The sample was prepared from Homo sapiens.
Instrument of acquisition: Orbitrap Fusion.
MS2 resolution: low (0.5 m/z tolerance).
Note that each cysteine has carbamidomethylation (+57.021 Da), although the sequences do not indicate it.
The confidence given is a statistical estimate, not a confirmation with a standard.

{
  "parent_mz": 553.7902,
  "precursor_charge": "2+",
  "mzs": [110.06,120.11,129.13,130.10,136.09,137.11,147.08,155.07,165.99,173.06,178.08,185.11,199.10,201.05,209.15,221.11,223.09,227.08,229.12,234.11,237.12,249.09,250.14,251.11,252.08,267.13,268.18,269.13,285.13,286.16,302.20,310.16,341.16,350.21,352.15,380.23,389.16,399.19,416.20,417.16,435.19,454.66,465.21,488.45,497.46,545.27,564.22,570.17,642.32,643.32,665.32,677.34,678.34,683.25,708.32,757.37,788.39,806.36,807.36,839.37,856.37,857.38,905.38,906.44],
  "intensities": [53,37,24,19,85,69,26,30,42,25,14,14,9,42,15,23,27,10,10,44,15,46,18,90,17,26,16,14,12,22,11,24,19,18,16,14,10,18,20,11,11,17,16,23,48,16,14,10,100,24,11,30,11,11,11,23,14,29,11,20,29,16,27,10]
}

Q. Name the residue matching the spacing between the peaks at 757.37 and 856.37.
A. The match is valine (V): gap 99.00, residue mass 99.07.

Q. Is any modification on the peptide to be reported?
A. Yes. The peptide carries the following: a heavy SILAC label on K9.

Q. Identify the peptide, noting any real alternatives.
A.
  LHVDPENFK[Label:13C(6)15N(2)] 99%

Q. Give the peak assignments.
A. 110.06 (imm H); 120.11 (imm F); 155.07 (y1); 223.09 (a2); 251.11 (b2); 285.13 (y2-NH3); 302.20 (y2); 350.21 (b3); 399.19 (y3-NH3); 416.20 (y3); 465.21 (b4); 497.46 (y8 2+); 545.27 (y4); 642.32 (y5); 643.32 (y5 M+1); 757.37 (y6); 839.37 (y7-NH3); 856.37 (y7); 857.38 (y7 M+1)

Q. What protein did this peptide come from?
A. Hemoglobin subunit gamma-2 (HBG2, P69892), residues 97 to 105 (other genes whose proteins hold it: 2).

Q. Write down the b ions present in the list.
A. b2, b3 and b4.

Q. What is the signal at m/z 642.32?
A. The signal at m/z 642.32 corresponds to y5, namely the last 5 residues (PENFK), charge 1+.